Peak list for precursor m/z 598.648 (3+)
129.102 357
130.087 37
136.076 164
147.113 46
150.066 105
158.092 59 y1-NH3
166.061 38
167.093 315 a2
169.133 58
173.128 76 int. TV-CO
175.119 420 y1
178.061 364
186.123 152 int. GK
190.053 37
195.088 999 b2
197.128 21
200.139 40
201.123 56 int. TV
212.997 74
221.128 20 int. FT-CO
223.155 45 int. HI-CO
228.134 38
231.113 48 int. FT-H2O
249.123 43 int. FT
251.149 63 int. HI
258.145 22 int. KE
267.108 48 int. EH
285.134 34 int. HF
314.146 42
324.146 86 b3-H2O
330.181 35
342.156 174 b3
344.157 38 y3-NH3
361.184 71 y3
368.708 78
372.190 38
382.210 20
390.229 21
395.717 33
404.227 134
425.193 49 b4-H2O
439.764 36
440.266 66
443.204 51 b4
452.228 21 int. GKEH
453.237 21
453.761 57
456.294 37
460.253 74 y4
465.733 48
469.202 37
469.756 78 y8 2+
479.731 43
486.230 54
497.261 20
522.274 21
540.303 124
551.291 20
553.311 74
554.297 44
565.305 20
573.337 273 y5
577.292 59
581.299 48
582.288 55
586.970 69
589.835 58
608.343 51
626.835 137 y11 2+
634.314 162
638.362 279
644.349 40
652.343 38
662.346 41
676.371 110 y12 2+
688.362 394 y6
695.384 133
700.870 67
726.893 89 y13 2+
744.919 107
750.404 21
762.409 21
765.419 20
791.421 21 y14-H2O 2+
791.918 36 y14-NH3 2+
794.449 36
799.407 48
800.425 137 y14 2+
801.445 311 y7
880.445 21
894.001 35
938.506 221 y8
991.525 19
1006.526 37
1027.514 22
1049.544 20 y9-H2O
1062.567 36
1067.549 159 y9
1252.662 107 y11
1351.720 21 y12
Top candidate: GHFTVGKEHIDLVADR
ID confidence: 99%
Mods: none
Monoisotopic mass: 1792.9220 Da
From protein: Tubulin alpha chain (DPMN_057971, A0A9D4HCW2)
Location: 107-122
Precursor neutral mass: 1792.922 Da
Residues the ladder does not order: G1-H2, G6-K7, A14-D15

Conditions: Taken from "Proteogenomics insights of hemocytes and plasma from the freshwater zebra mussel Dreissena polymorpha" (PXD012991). The sample originates from Dreissena polymorpha. The protein sample was treated with trypsin for digestion. The experiment used Q Exactive as its mass spectrometer.